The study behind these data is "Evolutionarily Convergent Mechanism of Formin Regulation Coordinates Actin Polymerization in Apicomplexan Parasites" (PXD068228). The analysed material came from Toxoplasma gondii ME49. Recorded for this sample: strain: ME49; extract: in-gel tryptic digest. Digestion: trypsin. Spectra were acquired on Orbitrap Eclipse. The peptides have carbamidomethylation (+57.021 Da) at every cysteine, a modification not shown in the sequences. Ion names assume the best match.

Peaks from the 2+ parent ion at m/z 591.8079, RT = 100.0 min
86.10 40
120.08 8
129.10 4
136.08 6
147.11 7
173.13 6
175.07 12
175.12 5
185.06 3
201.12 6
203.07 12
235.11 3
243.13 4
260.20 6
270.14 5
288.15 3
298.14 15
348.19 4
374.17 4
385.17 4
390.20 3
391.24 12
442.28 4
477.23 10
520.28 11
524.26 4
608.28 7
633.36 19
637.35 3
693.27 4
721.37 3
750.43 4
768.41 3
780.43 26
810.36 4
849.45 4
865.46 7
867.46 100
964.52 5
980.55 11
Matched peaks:
y(1): 147.11
y(2): 260.20
y(3): 391.24
y(4): 520.28
y(5): 633.36
y(6): 780.43
y(7): 867.46
y(8): 980.55
b(2): 203.07
y(1)-H2O: 129.10
y(7)-H2O: 849.45
b(2)-H2O: 185.06
b(3)-H2O: 298.14
b(4)-H2O: 385.17
a(2): 175.07
a(3): 288.15
int. SI-CO: 173.13
int. SI: 201.12
int. SF: 235.11
int. LE: 243.13
int. ISF: 348.19
int. LEM: 374.17
int. FLE: 390.20
int. SFLE: 477.23
imm(L/I): 86.10
imm(F): 120.08
Proposed sequence: DSISFLEMLK (confident)
Elemental formula: C53H87N11O17S
Theoretical neutral mass: 1181.6002 Da
Explained intensity: 84%
Bond coverage: 8 of 9
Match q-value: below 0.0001
From protein: phosphoenolpyruvate carboxykinase (ATP) (TGME49_289650, A0A125YIU8)
Organism: Toxoplasma gondii
Stretches of unproven order: D1-S2